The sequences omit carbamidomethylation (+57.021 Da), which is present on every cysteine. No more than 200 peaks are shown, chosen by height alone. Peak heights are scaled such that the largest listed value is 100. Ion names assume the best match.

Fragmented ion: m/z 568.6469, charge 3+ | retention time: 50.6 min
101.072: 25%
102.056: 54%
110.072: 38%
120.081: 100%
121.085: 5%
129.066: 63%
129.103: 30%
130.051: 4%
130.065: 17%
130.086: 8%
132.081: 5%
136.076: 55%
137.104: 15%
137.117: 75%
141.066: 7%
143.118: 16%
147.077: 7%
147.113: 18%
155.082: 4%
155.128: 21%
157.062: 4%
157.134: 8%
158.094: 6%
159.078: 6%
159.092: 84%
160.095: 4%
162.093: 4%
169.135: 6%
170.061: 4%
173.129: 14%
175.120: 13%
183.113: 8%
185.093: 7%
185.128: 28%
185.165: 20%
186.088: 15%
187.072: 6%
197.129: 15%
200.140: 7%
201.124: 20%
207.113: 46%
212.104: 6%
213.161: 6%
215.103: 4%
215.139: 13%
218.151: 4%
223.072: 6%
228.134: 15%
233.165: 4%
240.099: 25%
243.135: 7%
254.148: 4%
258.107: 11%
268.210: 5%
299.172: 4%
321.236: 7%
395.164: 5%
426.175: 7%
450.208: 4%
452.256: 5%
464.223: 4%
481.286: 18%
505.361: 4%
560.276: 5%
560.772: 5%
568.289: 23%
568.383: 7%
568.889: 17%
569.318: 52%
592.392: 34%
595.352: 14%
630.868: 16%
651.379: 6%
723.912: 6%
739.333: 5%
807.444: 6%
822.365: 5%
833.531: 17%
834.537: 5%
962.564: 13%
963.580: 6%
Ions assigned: 159.092 -> W immonium; 137.117 -> y1-H2O; 102.056 -> a1; 592.392 -> y5; 101.072 -> Q immonium; 240.099 -> b2-H2O; 155.128 -> y1; 833.531 -> y7; 630.868 -> y11^2; 595.352 -> y10^2; 962.564 -> y8; 258.107 -> b2; 426.175 -> b3-H2O; 321.236 -> y2; 723.912 -> y12^2; 834.537 -> y7 M+1; 505.361 -> y4; 299.172 -> int ANL; 160.095 -> W immonium M+1
Proposed sequence: EQWANLEQLSAIR(+10.01)K(+8.01)
Conf.: very high
Share of listed intensity explained: 33%
From protein: Spectrin beta chain, non-erythrocytic 1 (SPTBN1, Q01082)
Residues: 724-737
Observed mass: 1702.919 Da
Order not shown by the fragments: E1-Q2, N5-L6, Q8-L9, A11-I12

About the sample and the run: Sample conditions: organism: Homo sapiens; hepatitis C virus; strain: Huh7.5; material: cell lysate streptavidin pull-down; extract: biotinylated proteins, streptavidin enrichment, in-gel trypsin digest. Cleaved with trypsin. Fragmentation was carried out by HCD, with Q Exactive as the instrument.